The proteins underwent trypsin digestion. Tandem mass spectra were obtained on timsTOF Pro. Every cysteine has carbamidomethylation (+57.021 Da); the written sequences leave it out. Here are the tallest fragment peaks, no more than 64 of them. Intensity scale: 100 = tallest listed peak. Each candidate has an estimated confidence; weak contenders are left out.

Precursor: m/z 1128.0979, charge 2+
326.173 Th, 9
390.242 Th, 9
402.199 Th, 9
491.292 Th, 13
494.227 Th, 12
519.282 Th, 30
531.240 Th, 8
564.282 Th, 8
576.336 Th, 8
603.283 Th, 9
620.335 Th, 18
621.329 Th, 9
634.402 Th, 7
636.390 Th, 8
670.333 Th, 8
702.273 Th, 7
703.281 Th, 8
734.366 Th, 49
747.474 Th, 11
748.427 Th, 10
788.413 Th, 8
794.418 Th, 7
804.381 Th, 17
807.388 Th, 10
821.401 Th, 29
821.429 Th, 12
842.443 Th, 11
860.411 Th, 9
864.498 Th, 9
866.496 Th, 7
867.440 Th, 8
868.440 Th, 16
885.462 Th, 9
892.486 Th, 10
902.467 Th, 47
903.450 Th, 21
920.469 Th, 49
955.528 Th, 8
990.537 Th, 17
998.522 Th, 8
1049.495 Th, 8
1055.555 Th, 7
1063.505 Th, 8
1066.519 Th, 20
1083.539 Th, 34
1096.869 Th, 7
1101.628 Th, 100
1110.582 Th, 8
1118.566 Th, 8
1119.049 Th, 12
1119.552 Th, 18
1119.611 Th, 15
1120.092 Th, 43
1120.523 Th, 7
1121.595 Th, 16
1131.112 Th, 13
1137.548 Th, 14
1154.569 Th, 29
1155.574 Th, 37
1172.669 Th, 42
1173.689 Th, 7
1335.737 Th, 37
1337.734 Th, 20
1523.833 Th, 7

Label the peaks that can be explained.
1101.63: y9; 734.37: b6; 920.47: b8; 902.47: b8-H2O; 1172.67: y10; 1155.57: b10 iso1; 1335.74: y11; 1083.54: b9; 519.28: b4; 821.40: b7; 1154.57: b10; 903.45: b8-NH3; 1066.52: b9-NH3; 620.34: b5; 804.38: b7-NH3; 1137.55: b10-NH3; 747.47: y6; 390.24: b3; 402.20: TNSV internal; 634.40: y5

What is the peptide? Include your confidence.
YLLETNSVYAPQELFQVIK (almost certain)

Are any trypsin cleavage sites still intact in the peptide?
Missed cleavages: none.

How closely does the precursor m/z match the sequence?
Using the theoretical m/z of 1128.1015, one obtains an error of -3.2 ppm.